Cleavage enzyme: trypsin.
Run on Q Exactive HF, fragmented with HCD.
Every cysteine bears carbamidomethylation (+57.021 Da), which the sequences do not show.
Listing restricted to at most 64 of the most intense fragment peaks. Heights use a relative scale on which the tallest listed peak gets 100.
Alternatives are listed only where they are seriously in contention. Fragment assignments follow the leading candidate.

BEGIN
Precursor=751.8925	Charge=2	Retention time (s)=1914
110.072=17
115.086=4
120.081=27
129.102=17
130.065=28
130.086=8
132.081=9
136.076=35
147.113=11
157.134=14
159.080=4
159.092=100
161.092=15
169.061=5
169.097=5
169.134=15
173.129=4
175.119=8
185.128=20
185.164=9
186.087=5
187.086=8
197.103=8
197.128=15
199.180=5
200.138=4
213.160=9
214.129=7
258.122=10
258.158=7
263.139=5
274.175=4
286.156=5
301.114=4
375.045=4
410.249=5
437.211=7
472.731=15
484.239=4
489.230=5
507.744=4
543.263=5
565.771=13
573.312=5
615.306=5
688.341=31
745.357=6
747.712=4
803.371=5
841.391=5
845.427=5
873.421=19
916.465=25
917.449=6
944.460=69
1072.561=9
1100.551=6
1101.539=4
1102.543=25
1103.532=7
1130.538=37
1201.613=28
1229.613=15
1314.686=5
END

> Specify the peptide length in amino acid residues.
Peptide length = 14 residues.

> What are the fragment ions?
161.092 is y2 +AA | 274.175 is y3 +L | 214.129 is b2 +GR | 410.249 is b4 +PV | 573.312 is b5 +Y | 688.341 is b6 +D | 745.357 is b7 +G | 873.421 is b8 +Q | 437.211 is b8++ | 944.460 is b9 +A | 472.731 is b9++ | 1130.538 is b10 +W | 565.771 is b10++ | 1229.613 is b11 +V | 615.306 is b11++ | 197.103 is b2-NH3 | 845.427 is a8 | 916.465 is a9 | 1102.543 is a10 | 1201.613 is a11 | 157.134 is int. LA-CO | 169.134 is int. PV-CO | 185.128 is int. LA | 185.164 is int. VL-CO | 186.087 is int. GQ | 197.128 is int. PV | 213.160 is int. VL | 258.122 is int. AW | 258.158 is int. WV-CO | 263.139 is int. VY | 286.156 is int. WV | 301.114 is int. DGQ | 136.076 is imm(Y) | 159.092 is imm(W)

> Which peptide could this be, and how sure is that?
GRPVYDGQAWVLAA
Reliability: 99%

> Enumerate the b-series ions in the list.
b2, b4, b5, b6, b7, b8, b9, b10 and b11.

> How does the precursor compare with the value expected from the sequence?
Calculation gives m/z 751.8912, hence an error of +1.8 ppm.

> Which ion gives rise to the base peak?
At m/z 159.092 the ion is imm(W), which denotes the immonium ion of tryptophan.

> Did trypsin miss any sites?
No site was missed.